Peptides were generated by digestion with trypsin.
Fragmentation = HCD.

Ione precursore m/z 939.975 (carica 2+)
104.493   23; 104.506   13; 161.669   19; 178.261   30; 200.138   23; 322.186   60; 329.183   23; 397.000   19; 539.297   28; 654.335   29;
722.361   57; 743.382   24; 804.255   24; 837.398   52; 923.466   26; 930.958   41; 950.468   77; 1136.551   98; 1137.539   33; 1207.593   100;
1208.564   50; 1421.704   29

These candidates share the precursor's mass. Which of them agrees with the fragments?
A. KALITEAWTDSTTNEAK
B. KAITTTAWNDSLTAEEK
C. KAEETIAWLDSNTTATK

Option C. Match counts for b and y ions: 1 for A, 1 for B and 9 for C.

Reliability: 99%
Ions assigned: {"y7": 722.361, "y8": 837.398, "y9": 950.468, "y10": 1136.551, "y11": 1207.593, "y13": 1421.704, "b2": 200.138, "b3": 329.183, "b7": 743.382, "b6-H2O": 654.335, "prec-H2O(2+)": 930.958}